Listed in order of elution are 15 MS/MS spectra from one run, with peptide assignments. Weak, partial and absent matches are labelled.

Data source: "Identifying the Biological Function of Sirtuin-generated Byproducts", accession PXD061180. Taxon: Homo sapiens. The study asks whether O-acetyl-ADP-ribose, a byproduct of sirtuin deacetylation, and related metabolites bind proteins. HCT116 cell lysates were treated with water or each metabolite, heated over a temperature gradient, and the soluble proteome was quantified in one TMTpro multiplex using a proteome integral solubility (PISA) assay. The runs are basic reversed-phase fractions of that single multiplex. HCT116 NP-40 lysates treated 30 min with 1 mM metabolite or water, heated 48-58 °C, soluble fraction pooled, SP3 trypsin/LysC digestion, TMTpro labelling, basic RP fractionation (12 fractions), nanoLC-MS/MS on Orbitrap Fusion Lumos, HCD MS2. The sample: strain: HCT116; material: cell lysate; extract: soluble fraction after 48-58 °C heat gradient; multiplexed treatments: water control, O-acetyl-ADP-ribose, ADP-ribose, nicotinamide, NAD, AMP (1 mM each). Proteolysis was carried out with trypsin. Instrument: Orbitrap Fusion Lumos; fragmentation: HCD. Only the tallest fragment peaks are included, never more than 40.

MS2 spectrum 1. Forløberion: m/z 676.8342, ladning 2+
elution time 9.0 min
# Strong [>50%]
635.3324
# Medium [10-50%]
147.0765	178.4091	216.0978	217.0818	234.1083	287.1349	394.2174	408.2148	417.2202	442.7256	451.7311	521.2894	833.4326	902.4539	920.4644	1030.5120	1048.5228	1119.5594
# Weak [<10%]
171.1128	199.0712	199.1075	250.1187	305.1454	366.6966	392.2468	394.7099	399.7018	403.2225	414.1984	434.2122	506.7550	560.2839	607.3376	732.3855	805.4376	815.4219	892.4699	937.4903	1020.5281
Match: [TMTpro]-SENPTSQASQ, probability 99%
Modifications: a TMTpro tag on the N-terminus | Backbone bonds with an ion: 9 of 9 | Species: Homo sapiens | Precursor neutral mass: 1351.654 Da
Fragment matches: b3 635.3324; y2 234.1083; y1 147.0765; b5 833.4326; b7 1048.5228; b2 521.2894; y2-H2O 216.0978; b6 920.4644; y3-H2O 287.1349; b6-H2O 902.4539; y2-NH3 217.0818; b8 1119.5594; b7-H2O 1030.5120; a3 607.3376; b1 392.2468; internal-PT-CO 171.1128; a5 805.4376; y3 305.1454; b5-H2O 815.4219; a6 892.4699; internal-PTSQ 414.1984; b4 732.3855; a7 1020.5281; internal-PT 199.1075

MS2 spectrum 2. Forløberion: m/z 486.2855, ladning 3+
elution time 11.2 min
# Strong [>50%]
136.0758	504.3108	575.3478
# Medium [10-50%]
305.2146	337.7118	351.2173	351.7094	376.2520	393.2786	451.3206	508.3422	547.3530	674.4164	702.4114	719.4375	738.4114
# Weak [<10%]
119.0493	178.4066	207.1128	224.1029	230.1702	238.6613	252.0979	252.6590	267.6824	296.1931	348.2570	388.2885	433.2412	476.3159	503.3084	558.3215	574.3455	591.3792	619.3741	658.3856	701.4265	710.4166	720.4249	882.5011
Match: [TMTpro]-QAAVM[Oxidation]GQK[TMTpro], probability 90%
Modifications: a TMTpro tag on the N-terminus, oxidation on M5 and a TMTpro tag on K8 | Backbone bonds with an ion: 4 of 7 | Precursor neutral mass: 1455.835 Da
Fragment matches: b3 575.3478; b2 504.3108; a3 547.3530; y1 451.3206; b4 674.4164; y4-CH4SO 719.4375; whole tag 305.2146; y3-NH3 619.3741; a2 476.3159; b3-NH3 558.3215; y5 882.5011; y5-NH3++ 433.2412

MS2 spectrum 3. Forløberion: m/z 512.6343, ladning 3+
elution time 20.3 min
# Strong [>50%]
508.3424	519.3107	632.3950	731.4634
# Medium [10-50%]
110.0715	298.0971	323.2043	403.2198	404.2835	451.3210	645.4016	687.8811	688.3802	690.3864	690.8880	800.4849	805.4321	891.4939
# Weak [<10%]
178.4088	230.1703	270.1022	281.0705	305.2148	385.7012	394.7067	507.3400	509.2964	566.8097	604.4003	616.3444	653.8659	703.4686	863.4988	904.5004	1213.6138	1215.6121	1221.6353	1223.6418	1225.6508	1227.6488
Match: [TMTpro]-VDLVC[Carbamidomethyl]HGK[TMTpro], probability 99%
Modifications: a TMTpro tag on the N-terminus, carbamidomethylation on C5 and a TMTpro tag on K8 | Backbone bonds with an ion: 7 of 7 | Species: Homo sapiens | Precursor neutral mass: 1534.881 Da
Fragment matches: y2 508.3424; b3 632.3950; b2 519.3107; b4 731.4634; H immonium 110.0715; y3++ 323.2043; y3 645.4016; b5 891.4939; y4 805.4321; y4++ 403.2198; y1 451.3210; b1 404.2835; internal-C[Carbamidomethyl]H 298.0971; a5 863.4988; a4 703.4686; y6++ 509.2964; a3 604.4003; whole tag 305.2148; internal-C[Carbamidomethyl]H-CO 270.1022; y4-NH3++ 394.7067; y5 904.5004; y7++ 566.8097

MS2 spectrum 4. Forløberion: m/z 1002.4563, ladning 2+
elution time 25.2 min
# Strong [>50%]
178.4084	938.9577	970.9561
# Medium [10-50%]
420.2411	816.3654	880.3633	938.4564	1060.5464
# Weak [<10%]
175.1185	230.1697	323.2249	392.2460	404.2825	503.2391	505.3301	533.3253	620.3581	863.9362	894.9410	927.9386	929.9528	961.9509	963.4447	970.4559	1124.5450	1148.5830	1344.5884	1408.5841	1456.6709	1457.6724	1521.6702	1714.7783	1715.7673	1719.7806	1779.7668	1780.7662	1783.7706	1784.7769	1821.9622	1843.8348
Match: [TMTpro]-DISM[Oxidation]EIDSPENM[Oxidation]MR, probability 50% or [TMTpro]-DISM[Oxidation]EIDSPENMM[Oxidation]R, probability 40%
These differ only in where the modification sits.
Species: Homo sapiens | Precursor neutral mass: 2002.898 Da
Fragment matches for the leading candidate: y7-CH4SO 816.3654; b1 420.2411; y7 880.3633; b7-CH4SO 1060.5464; precursor-CH4SO++ 970.4559; b7 1124.5450; b2 533.3253; y1 175.1185; b3 620.3581; y4-CH4SO 503.2391; a1 392.2460; a2 505.3301

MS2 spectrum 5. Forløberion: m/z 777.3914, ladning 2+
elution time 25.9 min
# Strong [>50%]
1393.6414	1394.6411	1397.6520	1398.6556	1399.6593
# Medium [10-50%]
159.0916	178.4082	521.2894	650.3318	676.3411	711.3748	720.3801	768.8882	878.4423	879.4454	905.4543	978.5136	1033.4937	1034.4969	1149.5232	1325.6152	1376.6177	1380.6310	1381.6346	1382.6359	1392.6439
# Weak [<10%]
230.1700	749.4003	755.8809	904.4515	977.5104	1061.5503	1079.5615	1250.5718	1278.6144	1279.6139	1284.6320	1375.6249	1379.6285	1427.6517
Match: [TMTpro]-TDEVEVTWRD, probability 90%
Modifications: a TMTpro tag on the N-terminus | Backbone bonds with an ion: 5 of 9 | Species: Homo sapiens | Precursor neutral mass: 1552.768 Da
Fragment matches: b5 878.4423; y8 1033.4937; b2 521.2894; y5 676.3411; b3 650.3318; W immonium 159.0916; b4 749.4003; b6 977.5104; y7 904.4515

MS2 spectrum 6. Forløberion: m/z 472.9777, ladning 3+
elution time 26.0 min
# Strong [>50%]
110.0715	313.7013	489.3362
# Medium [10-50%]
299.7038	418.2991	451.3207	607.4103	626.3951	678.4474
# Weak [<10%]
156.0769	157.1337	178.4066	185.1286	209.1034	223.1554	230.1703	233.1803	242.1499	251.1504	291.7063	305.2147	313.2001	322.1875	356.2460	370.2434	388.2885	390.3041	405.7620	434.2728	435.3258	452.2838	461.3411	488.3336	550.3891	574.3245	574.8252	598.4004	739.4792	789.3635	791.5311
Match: [TMTpro]-IAHLAGVK[TMTpro], probability 99%
Modifications: a TMTpro tag on the N-terminus and a TMTpro tag on K8 | Backbone bonds with an ion: 7 of 7 | Species: Homo sapiens | Precursor neutral mass: 1415.911 Da
Fragment matches: b2 489.3362; b3++ 313.7013; H immonium 110.0715; y4 678.4474; y1 451.3207; y3 607.4103; b3 626.3951; b1 418.2991; a3 598.4004; b4++ 370.2434; y2 550.3891; y5 791.5311; whole tag 305.2147; a1 390.3041; b6++ 434.2728; b5++ 405.7620; internal-LAG 242.1499; internal-LA-CO 157.1337; a2 461.3411; internal-AH 209.1034; internal-HL 251.1504; internal-LA 185.1286; internal-HL-CO 223.1554; internal-AHL 322.1875; b4 739.4792

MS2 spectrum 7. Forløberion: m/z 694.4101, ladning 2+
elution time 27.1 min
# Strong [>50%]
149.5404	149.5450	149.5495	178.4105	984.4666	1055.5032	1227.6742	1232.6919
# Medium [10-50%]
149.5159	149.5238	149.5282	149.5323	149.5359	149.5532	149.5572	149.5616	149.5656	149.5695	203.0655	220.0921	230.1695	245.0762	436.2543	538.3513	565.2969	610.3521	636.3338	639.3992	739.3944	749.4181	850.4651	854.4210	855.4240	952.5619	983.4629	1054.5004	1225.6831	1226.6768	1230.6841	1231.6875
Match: [TMTpro]-MEALTSK[TMTpro], probability 90%
Modifications: a TMTpro tag on the N-terminus and a TMTpro tag on K7 | Backbone bonds with an ion: 5 of 6 | Species: Homo sapiens | Precursor neutral mass: 1386.806 Da
Fragment matches: b4 749.4181; y3 639.3992; b2 565.2969; b3 636.3338; y2 538.3513; b5 850.4651; b1 436.2543; y6 952.5619

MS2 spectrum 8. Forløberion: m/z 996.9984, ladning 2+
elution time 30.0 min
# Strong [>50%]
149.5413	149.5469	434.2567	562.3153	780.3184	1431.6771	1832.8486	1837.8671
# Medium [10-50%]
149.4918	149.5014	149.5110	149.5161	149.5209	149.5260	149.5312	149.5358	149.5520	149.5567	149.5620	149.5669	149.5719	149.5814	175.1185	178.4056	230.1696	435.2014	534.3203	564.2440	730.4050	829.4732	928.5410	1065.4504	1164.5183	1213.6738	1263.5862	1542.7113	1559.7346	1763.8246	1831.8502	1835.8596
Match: [TMTpro]-EQPAVVGLDSEEMER, probability 99%
Modifications: a TMTpro tag on the N-terminus | Backbone bonds with an ion: 9 of 14 | Species: Homo sapiens | Precursor neutral mass: 1991.982 Da
Fragment matches: y13 1431.6771; y6 780.3184; b2 562.3153; b1 434.2567; y9 1065.4504; b5 829.4732; y10 1164.5183; y14 1559.7346; b6 928.5410; b4 730.4050; y14-NH3 1542.7113; y1 175.1185; y3 435.2014; y11 1263.5862; a2 534.3203; y4 564.2440; b9 1213.6738

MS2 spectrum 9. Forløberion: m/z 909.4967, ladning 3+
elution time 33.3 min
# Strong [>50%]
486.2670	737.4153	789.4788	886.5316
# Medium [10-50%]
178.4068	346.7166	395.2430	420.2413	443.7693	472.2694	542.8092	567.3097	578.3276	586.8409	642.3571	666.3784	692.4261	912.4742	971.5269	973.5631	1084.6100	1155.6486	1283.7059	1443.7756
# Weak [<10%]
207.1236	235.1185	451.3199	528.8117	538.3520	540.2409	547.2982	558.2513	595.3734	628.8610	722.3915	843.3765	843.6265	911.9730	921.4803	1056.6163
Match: [TMTpro]-DFVAPHLAQPTGSQSPPPGSK[TMTpro], probability 99%
Modifications: a TMTpro tag on the N-terminus and a TMTpro tag on K21 | Backbone bonds with an ion: 15 of 20 | Species: Homo sapiens | Precursor neutral mass: 2725.468 Da
Fragment matches: y6 886.5316; b4 737.4153; y5 789.4788; b6++ 486.2670; y4 692.4261; y5++ 395.2430; y6++ 443.7693; b8++ 578.3276; b9++ 642.3571; b3 666.3784; b7++ 542.8092; b9 1283.7059; b6 971.5269; y7 973.5631; y12 1443.7756; b7 1084.6100; b8 1155.6486; b2 567.3097; b1 420.2413; b15-NH3++ 912.4742; y4++ 346.7166; y1 451.3199; y3 595.3734; internal-PH-CO 207.1236; internal-PH 235.1185; y2 538.3520; internal-PHLAQ 547.2982; a7 1056.6163; y12++ 722.3915; internal-PTGSQS 558.2513; b15-H2O++ 911.9730

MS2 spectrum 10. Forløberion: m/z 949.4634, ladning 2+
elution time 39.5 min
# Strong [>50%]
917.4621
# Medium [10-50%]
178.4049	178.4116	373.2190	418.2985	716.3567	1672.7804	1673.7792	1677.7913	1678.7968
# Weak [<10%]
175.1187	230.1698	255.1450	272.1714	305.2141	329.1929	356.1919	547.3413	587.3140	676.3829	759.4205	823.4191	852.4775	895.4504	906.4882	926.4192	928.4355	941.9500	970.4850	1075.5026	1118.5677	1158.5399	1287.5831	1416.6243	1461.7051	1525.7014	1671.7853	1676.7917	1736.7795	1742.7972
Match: [TMTpro]-LEEM[Oxidation]FPDEVDTPR, probability 99%
Modifications: a TMTpro tag on the N-terminus and oxidation on M4 | Backbone bonds with an ion: 10 of 12 | Species: Homo sapiens | Precursor neutral mass: 1896.912 Da
Fragment matches: precursor-CH4SO++ 917.4621; y3 373.2190; y6 716.3567; b1 418.2985; y8 928.4355; b5-CH4SO 906.4882; b3 676.3829; b2 547.3413; y12-CH4SO 1416.6243; y2 272.1714; b7-CH4SO 1118.5677; y5 587.3140; b10-CH4SO 1461.7051; b4-CH4SO 759.4205; y9 1075.5026; y11-CH4SO 1287.5831; b5 970.4850; y2-NH3 255.1450; y10-CH4SO 1158.5399; y1 175.1187; b10 1525.7014; y3-NH3 356.1919; b4 823.4191; whole tag 305.2141

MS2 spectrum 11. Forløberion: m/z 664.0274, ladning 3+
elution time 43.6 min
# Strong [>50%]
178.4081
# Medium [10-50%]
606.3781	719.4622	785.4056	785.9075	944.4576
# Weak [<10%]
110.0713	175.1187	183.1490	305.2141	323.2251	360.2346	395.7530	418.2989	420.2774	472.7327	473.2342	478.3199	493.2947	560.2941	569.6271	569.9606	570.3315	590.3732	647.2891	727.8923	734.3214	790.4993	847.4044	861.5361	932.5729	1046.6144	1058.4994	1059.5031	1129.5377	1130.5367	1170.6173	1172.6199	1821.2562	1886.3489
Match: [TMTpro]-TSILAAANPISGHYDR, probability 99%
Modifications: a TMTpro tag on the N-terminus | Backbone bonds with an ion: 11 of 15 | Species: Homo sapiens | Precursor neutral mass: 1989.060 Da
Fragment matches: b3 606.3781; y8 944.4576; b4 719.4622; H immonium 110.0713; y6 734.3214; whole tag 305.2141; b5 790.4993; b2 493.2947; b6 861.5361; y5 647.2891; y9 13C 1059.5031; y7 847.4044; b7 932.5729; y1 175.1187; y9 1058.4994; y8++ 472.7327; y10 13C 1130.5367; y10 1129.5377; b8 1046.6144

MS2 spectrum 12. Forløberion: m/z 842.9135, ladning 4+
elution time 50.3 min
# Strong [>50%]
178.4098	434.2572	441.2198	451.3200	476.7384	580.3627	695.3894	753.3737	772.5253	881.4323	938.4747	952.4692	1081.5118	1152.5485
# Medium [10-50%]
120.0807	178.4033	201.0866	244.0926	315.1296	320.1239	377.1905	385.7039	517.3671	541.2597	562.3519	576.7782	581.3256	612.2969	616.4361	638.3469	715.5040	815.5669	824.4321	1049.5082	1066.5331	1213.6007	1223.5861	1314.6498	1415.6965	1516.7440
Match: [TMTpro]-EFGDQAEAAQDATLTTTTFQNEDEK[TMTpro], probability 99%
Modifications: a TMTpro tag on the N-terminus and a TMTpro tag on K25 | Backbone bonds with an ion: 19 of 24 | Species: Homo sapiens | Precursor neutral mass: 3367.625 Da
Fragment matches: y1 451.3200; b5 881.4323; y3 695.3894; y5 938.4747; b4 753.3737; b7 1081.5118; y2 580.3627; b1 434.2572; b8 1152.5485; b6 952.4692; b9 1223.5861; y4 824.4321; b3 638.3469; y6 1066.5331; b2 581.3256; internal-DQ 244.0926; internal-AE 201.0866; F immonium 120.0807; y7 1213.6007; internal-DQA 315.1296; y6-NH3 1049.5082; y8 1314.6498; internal-FGD 320.1239; y2-H2O 562.3519; y10 1516.7440; y9 1415.6965

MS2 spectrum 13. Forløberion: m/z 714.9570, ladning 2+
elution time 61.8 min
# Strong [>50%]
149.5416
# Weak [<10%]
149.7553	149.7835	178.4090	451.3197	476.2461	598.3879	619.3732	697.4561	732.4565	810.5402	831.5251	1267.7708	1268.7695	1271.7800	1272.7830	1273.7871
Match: [TMTpro]-SNILVFK[TMTpro], probability 90%
Modifications: a TMTpro tag on the N-terminus and a TMTpro tag on K7 | Backbone bonds with an ion: 4 of 6 | Species: Homo sapiens | Precursor neutral mass: 1427.899 Da
Fragment matches: b5 831.5251; y2 598.3879; b4 732.4565; b3 619.3732; y1 451.3197; y4 810.5402; y3 697.4561

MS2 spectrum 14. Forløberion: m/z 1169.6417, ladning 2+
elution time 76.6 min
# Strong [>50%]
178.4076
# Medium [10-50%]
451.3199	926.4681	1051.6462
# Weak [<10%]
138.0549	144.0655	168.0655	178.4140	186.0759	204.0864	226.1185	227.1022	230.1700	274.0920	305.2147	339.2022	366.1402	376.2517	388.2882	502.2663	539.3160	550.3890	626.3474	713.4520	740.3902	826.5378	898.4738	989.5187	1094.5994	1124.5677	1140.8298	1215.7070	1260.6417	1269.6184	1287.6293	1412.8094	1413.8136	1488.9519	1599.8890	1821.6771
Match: [TMTpro]-AYSNWPTYPQLYVK[TMTpro], probability 99%
Modifications: a TMTpro tag on the N-terminus and a TMTpro tag on K14 | Backbone bonds with an ion: 11 of 13 | Species: Homo sapiens | Precursor neutral mass: 2337.269 Da
Fragment matches: y1 451.3199; y6 1051.6462; b5 926.4681; b4 740.3902; y2 550.3890; a5 898.4738; b1 376.2517; y9 1412.8094; y4 826.5378; y3 713.4520; b2 539.3160; b8 1287.6293; whole tag 305.2147; b7 1124.5677; b8-H2O 1269.6184; b3 626.3474; internal-PQL 339.2022; internal-YPQL 502.2663

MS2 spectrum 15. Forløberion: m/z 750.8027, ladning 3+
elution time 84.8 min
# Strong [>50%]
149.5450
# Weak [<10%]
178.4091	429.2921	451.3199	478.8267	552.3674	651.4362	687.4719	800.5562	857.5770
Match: [TMTpro]-VVALIGVATAADTLVTK[TMTpro], probability 90%
Modifications: a TMTpro tag on the N-terminus and a TMTpro tag on K17 | Backbone bonds with an ion: 6 of 16 | Species: Homo sapiens | Precursor neutral mass: 2249.386 Da
Fragment matches: y2 552.3674; b6 857.5770; y3 651.4362; b4 687.4719; y1 451.3199; b5 800.5562